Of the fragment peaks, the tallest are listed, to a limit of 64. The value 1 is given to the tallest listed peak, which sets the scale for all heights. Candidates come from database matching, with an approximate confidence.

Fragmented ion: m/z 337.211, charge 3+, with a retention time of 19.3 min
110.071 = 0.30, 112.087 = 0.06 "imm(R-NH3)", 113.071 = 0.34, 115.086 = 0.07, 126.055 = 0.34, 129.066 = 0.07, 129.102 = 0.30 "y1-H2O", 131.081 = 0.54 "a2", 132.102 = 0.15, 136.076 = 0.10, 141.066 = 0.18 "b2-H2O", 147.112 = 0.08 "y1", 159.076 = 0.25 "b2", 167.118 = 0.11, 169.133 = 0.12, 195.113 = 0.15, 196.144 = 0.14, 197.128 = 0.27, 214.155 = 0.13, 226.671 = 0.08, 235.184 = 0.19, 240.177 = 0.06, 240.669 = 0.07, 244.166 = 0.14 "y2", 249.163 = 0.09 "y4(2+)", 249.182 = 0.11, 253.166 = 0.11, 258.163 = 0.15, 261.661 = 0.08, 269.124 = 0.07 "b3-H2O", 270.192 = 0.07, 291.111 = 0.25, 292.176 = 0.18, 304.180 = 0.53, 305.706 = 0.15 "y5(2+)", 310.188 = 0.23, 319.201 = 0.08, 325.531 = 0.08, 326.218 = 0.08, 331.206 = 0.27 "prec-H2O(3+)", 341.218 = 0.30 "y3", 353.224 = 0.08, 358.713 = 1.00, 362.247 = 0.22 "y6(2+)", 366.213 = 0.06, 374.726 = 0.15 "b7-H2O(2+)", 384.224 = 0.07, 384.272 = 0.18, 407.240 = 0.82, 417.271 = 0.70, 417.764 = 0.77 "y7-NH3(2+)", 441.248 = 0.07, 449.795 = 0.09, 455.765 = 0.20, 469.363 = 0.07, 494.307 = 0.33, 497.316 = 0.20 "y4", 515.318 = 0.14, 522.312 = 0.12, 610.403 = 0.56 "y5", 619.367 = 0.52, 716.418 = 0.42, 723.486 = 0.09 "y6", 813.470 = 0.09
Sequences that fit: {"GTQILRPPK": "firm, 99%"}
Mods: none | Chemical formula: C45H80N14O12 | Calculated monoisotopic mass: 1008.6080 Da | Matched intensity: 32% | Cleavages seen: 7 of 8 | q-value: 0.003 | From protein: Mediator of DNA damage checkpoint protein 1 (MDC1, Q14676) | Protein's organism: Homo sapiens | Measured neutral mass: 1008.611 Da
Another precursor seems to contribute: VPPPPHRPL [z=3] - y1 132.10; b2 197.13; y4 522.31; y5 619.37; y6 716.42; y7 813.47

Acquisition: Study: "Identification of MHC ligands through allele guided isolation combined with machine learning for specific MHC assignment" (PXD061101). The sample was obtained from Homo sapiens. Recorded for this sample: strain: LP-1; material: cell line MHC class I immunopeptides; extract: sequential acetonitrile elution (mix). No protease was used to prepare these peptides. The measurements used Q Exactive as the mass spectrometer and HCD for fragmentation.